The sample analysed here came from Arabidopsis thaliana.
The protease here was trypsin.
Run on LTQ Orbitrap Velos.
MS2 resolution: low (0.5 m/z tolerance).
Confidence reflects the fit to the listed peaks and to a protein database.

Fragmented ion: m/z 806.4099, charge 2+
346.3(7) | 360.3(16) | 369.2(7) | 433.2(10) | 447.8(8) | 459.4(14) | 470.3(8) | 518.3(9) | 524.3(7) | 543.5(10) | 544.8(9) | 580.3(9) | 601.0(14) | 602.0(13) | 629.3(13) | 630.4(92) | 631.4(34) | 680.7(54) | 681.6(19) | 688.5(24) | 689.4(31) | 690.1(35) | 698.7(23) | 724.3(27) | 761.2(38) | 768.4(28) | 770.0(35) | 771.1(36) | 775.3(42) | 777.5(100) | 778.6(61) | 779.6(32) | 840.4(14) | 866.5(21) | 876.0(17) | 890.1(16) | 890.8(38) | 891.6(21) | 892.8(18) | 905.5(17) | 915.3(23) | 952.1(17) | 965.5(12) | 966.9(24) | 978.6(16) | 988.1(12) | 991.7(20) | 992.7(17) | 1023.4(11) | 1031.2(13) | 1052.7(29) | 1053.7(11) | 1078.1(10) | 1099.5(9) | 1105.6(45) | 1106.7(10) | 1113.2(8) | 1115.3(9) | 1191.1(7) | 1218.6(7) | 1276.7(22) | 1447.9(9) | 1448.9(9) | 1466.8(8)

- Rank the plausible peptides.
    YATGNNTLFGNVNVK [0.99]

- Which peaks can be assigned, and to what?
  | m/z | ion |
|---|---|
| 360.3 | y(3) |
| 459.4 | y(4) |
| 630.4 | y(6) |
| 631.4 | y(6)+i |
| 689.4 | y(13)²⁺ |
| 777.5 | y(7) |
| 778.6 | y(7)+i |
| 890.8 | y(8) |
| 891.6 | y(8)+i |
| 965.5 | b(9)-NH3 |
| 991.7 | y(9) |
| 1105.6 | y(10) |
| 1106.7 | y(10)+i |
| 1276.7 | y(12) |
| 1448.9 | y(14) |

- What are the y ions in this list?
  y3, y4, y6, y7, y8, y9, y10, y12, y13 and y14.

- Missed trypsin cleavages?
  The peptide contains none.

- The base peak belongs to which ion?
  Assignment for m/z 777.5: y(7), i.e. the last 7 residues (FGNVNVK), charge 1+.